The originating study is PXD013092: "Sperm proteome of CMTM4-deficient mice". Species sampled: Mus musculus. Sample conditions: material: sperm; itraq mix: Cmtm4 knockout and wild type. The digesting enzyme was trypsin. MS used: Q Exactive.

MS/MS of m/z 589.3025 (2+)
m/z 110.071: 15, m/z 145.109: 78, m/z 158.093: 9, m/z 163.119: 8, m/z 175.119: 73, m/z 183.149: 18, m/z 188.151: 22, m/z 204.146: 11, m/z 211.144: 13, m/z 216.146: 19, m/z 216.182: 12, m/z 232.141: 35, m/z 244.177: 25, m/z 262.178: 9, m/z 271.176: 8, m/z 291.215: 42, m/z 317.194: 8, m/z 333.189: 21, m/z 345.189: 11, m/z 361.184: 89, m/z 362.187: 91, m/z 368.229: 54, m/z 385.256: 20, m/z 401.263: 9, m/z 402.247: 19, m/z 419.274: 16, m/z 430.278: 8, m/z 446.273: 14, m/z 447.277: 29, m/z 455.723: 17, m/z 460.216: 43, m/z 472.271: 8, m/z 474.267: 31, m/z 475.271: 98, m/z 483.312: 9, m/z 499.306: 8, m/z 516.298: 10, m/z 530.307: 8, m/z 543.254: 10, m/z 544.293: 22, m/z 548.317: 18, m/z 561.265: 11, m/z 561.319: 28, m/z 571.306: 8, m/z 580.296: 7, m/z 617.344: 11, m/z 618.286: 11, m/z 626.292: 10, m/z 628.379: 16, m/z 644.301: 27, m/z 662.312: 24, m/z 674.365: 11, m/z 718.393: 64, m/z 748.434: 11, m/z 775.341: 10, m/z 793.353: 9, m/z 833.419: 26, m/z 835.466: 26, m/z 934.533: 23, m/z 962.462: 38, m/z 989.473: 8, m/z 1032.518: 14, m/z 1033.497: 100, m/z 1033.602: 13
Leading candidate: (+144.10)-AEDTTMPIR
Match probability: 0.99
PTMs: an iTRAQ 4-plex tag on the N-terminus; Monoisotopic mass: 1176.5931 Da; Matched intensity: 38%; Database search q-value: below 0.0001; Species: Mus musculus; Observed mass: 1176.590 Da; Residues the ladder does not order: P7-I8
Interpreted peaks: 175.119 = y1, 385.256 = y3, 516.298 = y4, 617.344 = y5, 718.393 = y6, 833.419 = y7, 962.462 = y8, 216.146 = b1, 345.189 = b2, 460.216 = b3, 561.265 = b4, 662.312 = b5, 793.353 = b6, 158.093 = y1-NH3, 271.176 = y2-NH3, 368.229 = y3-NH3, 543.254 = b4-H2O, 644.301 = b5-H2O, 775.341 = b6-H2O, 188.151 = a1, 317.194 = a2, 580.296 = p-H2O++, 145.109 = cleaved tag